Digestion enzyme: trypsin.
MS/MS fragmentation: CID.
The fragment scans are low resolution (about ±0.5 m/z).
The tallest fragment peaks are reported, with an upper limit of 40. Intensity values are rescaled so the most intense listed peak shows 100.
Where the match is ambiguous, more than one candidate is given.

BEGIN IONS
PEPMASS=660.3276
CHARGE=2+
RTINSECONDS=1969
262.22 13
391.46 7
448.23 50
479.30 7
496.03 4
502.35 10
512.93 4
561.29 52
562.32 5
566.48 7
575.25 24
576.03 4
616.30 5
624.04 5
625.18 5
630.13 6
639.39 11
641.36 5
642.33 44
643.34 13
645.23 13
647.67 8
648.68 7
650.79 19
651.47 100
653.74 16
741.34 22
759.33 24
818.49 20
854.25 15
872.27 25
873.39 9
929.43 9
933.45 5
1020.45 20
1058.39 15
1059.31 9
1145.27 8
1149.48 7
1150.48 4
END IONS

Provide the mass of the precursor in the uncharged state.
Result 1318.641 Da; calc: (m/z − 1.00728) × 2.

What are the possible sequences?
{"AVESDGTVLGESR": "high"}

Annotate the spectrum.
m/z 651.47: precursor-18(2+)
m/z 561.29: y5
m/z 448.23: y4
m/z 642.33: b7-18
m/z 872.27: b9
m/z 759.33: b8
m/z 575.25: y11(2+)
m/z 741.34: b8-18
m/z 818.49: y8
m/z 1020.45: y10
m/z 854.25: b9-18
m/z 1058.39: b11
m/z 643.34: b7-18+i
m/z 262.22: y2
m/z 502.35: b5
m/z 1059.31: b11+i
m/z 873.39: b9+i
m/z 929.43: b10
m/z 1145.27: b12
m/z 1149.48: y11
m/z 566.48: y11-18(2+)
m/z 933.45: y9
m/z 562.32: y5+i
m/z 1150.48: y11+i

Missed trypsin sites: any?
The peptide contains none.

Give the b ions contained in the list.
b5, b8, b9, b10, b11 and b12.

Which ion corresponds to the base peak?
m/z 651.47 represents precursor-18(2+), namely the whole peptide after loss of water.

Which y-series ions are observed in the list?
y2, y4, y5, y8, y9, y10 and y11.